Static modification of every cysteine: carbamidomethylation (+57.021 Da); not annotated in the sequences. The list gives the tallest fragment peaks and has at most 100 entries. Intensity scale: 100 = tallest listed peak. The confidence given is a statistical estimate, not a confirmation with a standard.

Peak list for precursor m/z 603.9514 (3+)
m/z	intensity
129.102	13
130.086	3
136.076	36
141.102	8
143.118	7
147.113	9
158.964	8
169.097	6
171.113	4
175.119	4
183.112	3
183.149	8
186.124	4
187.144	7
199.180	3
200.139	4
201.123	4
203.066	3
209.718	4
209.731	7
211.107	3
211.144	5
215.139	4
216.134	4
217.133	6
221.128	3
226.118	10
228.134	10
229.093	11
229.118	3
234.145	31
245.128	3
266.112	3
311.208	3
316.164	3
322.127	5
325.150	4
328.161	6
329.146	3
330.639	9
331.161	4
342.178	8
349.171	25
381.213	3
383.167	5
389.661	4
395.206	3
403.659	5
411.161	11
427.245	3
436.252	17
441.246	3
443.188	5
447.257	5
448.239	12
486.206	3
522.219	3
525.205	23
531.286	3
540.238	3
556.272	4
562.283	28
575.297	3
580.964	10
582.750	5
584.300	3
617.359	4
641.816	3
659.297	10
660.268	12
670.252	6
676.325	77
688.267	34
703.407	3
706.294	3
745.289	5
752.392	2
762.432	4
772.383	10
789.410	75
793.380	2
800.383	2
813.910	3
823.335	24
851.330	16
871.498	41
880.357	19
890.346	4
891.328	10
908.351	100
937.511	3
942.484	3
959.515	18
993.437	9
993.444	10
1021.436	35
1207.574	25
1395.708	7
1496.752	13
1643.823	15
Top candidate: SDAHNYYGILNNVDSK
Conf.: 99%
Could also be: none in contention
Mods: none
Theoretical neutral mass: 1808.8329 Da
Error: -0.3 ppm
Share of listed intensity explained: 69%
Bonds covered: 13 of 15
Neutral mass: 1808.832 Da
Order taken from the database: S1-D2, A3-H4
Assignments:
- b_8, 908.351
- y_6, 676.325
- y_7, 789.410
- imm Y, 136.076
- b_9, 1021.436
- b_6, 688.267
- y_2, 234.145
- y_5, 562.283
- y_3, 349.171
- a_7, 823.335
- b_5, 525.205
- a_8, 880.357
- y_9, 959.515
- b_7, 851.330
- y_1-H2O, 129.102
- y_4, 448.239
- a_6, 660.268
- b_4, 411.161
- int NN, 229.093
- y_7-NH3, 772.383
- int LN, 228.134
- b_8-NH3, 891.328
- y_6-NH3, 659.297
- a_9, 993.444
- y_1, 147.113
- int LNN, 342.178
- int GI-CO, 143.118
- b_6-H2O, 670.252
- int NNV, 328.161
- int YGIL, 447.257
- int NNVD, 443.188
- a_4, 383.167
- int LN-CO, 200.139
- y_2-H2O, 216.134
- b_8-H2O, 890.346
- y_3-H2O, 331.161
- int GI, 171.113
- int NVD, 329.146
- b_2, 203.066
- y_1-NH3, 130.086
- int LNNV, 441.246
- int AHNY, 486.206
- y_9-NH3, 942.484
- y_7(2+), 395.206

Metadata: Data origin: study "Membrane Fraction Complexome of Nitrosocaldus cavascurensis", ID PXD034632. The biological material was derived from Candidatus Nitrosocaldus cavascurensis. The enzyme used for digestion was trypsin. The spectra were recorded on Q Exactive HF. Charge deconvolution was applied to those fragments whose charge was readable.